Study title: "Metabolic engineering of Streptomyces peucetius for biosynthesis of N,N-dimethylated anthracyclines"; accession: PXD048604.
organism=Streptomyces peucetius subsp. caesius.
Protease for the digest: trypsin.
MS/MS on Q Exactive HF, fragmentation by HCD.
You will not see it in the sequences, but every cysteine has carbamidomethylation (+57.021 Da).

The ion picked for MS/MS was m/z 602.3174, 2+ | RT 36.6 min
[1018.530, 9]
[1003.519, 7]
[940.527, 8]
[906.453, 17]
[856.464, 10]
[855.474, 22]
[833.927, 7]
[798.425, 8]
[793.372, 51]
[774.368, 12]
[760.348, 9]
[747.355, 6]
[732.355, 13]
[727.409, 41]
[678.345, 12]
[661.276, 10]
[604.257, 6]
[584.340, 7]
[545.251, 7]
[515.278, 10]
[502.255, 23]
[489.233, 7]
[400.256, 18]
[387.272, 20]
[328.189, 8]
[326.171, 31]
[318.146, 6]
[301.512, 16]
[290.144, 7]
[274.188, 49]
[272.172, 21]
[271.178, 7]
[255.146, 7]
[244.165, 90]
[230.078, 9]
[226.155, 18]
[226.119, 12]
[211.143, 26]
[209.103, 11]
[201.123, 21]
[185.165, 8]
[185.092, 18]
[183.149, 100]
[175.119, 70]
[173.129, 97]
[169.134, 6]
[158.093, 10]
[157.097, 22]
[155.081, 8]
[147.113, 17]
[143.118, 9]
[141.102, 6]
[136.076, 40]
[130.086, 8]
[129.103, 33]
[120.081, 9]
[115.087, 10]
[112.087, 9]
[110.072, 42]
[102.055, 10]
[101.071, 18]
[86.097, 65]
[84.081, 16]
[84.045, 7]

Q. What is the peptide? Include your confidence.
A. TVPIDYDGVPK
Certainty: 99%
Other candidates: none close

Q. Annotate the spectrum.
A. a2 (173.129), y2 (244.165), Imm-L/I (86.097), y7 (793.372), Imm-Y (136.076), y1-H2O (129.103), int PID (326.171), y9++ (502.255), b2 (201.123), y2-H2O (226.155), y4 (400.256), y8 (906.453), y1 (147.113), Imm-K-NH3 (84.081), y6 (678.345), y5 (515.278), y1-NH3 (130.086), y9 (1003.519), int PIDY (489.233), int PIDYD (604.257)